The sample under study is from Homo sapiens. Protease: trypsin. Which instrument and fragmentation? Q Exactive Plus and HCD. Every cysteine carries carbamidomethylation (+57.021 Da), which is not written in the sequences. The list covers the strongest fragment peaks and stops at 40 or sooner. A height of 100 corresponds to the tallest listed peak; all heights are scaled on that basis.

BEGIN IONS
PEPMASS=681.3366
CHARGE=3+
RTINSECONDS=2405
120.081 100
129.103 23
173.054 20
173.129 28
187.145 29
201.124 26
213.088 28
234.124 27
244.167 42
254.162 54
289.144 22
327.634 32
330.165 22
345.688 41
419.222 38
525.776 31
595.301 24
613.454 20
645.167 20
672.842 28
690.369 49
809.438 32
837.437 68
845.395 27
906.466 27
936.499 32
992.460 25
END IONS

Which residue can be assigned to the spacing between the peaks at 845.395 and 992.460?
Difference 147.065, in line with phenylalanine (F) (residue mass 147.068).

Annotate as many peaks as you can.
ion	m/z
y2 +PK	244.167
y7	845.395
y8 +F	992.460
b2 +RP	254.162
b5(2+) +HN(+0.98)A	289.144
b6 +I	690.369
b6(2+)	345.688
b7 +F	837.437
b7(2+)	419.222
b8 +V	936.499
b9(2+) +N	525.776
y1-H2O	129.103
a7	809.438
imm F	120.081

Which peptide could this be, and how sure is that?
- RPHN(+0.98)AIFVNFEDEEVPK [good, 90%]

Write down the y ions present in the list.
y2, y7 and y8.

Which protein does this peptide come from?
General transcription factor 3C polypeptide 5 (GTF3C5, Q9Y5Q8), residues 212 to 228.

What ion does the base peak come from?
The ion imm F gives the peak at m/z 120.081; it corresponds to the immonium ion of phenylalanine.